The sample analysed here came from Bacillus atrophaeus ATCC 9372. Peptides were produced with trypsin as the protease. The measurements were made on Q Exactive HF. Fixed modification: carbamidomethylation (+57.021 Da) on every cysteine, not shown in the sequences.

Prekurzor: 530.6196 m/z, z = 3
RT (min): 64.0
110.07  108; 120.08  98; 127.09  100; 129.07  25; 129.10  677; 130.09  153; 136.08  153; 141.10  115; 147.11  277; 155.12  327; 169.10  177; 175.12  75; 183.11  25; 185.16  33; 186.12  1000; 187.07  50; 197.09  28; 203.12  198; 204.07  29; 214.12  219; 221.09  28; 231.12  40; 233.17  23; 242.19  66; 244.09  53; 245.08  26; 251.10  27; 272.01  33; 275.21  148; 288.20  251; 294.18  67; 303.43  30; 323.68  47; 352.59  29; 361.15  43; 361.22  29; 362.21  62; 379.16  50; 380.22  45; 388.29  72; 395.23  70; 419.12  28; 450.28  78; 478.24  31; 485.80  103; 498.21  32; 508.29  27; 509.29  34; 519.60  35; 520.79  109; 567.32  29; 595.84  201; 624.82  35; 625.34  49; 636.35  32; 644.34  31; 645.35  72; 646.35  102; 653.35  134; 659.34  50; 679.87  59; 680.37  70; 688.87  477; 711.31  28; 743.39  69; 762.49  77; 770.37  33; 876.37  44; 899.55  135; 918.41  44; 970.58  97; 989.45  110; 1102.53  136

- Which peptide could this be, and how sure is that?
    NVADGYAHNFLLKK | 99%

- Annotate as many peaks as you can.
  110.07 = imm(H), 120.08 = imm(F), 129.10 = y1-H2O, 130.09 = y1-NH3, 136.08 = imm(Y), 147.11 = y1, 186.12 = a2, 187.07 = AD internal, 197.09 = b2-NH3, 214.12 = b2, 221.09 = GY internal, 242.19 = LK internal, 244.09 = ADG internal, 275.21 = y2, 388.29 = y3, 450.28 = y7²⁺, 485.80 = y8²⁺, 567.32 = y9²⁺, 595.84 = y10²⁺, 644.34 = y11-H2O²⁺, 653.35 = y11²⁺, 679.87 = y12-H2O²⁺, 680.37 = y12-H2O²⁺ iso1, 688.87 = y12²⁺, 762.49 = y6, 899.55 = y7, 970.58 = y8

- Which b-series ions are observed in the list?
  b2.

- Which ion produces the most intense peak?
  The ion at m/z 186.12 is a2, corresponding to the first 2 residues (NV), charge 1+, minus CO.